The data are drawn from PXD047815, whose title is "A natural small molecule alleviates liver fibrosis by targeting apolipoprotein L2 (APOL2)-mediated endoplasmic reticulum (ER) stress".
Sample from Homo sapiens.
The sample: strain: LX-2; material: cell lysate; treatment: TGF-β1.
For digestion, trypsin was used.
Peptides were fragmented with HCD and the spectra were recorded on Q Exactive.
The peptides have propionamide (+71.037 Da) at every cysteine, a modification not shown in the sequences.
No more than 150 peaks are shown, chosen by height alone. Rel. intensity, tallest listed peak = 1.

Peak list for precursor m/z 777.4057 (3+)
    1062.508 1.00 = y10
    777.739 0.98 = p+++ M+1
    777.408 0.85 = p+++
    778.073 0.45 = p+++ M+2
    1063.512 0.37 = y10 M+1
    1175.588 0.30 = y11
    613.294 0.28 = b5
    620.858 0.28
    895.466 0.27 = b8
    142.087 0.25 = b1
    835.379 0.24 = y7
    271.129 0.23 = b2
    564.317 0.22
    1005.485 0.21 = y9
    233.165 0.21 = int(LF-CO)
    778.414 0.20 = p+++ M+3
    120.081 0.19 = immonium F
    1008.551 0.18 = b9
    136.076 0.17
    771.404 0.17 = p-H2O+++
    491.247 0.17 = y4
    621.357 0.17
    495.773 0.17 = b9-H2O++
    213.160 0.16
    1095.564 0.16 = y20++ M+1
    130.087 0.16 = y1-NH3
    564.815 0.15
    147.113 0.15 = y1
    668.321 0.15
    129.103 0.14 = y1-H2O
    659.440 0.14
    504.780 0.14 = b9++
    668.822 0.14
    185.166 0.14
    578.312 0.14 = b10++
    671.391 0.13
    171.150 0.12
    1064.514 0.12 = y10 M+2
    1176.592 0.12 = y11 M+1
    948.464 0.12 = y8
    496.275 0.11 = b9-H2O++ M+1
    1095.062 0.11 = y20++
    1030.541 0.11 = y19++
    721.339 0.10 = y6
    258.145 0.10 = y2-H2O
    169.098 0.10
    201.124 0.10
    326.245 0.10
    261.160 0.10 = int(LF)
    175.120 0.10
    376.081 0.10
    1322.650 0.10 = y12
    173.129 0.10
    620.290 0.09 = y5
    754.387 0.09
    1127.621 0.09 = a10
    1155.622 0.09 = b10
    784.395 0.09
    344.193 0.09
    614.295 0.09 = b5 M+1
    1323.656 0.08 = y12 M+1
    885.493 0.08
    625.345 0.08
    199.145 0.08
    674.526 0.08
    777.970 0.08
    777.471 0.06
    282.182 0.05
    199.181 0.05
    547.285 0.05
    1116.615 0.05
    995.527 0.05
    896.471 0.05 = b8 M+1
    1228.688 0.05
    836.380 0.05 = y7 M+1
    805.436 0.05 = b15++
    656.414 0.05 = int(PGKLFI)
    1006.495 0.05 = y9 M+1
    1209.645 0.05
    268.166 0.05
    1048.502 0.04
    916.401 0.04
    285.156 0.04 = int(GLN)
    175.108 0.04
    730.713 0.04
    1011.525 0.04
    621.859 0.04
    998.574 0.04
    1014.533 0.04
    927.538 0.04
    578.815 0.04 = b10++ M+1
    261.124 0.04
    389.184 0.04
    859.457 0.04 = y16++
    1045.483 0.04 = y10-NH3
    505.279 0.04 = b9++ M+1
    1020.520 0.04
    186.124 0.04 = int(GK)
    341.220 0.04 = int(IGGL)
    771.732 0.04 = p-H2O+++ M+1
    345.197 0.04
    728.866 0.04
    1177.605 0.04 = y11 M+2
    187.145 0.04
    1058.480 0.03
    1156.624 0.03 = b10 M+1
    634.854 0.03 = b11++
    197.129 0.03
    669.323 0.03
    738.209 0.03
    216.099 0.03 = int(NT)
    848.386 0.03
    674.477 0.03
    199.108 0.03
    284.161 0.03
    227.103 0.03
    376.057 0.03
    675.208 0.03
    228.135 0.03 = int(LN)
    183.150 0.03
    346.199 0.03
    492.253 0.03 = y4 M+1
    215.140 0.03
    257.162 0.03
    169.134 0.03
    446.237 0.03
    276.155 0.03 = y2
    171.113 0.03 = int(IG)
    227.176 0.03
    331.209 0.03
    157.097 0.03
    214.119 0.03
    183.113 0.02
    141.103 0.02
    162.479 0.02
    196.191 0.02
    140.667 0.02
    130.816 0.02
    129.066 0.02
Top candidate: (+42.01)-VEADRPGKLFIGGLNTETNEK 99%
PTMs: acetylation on the N-terminus; Mass error: +1.7 ppm; Share of listed intensity explained: 66%; Cleavages seen: 15 of 20; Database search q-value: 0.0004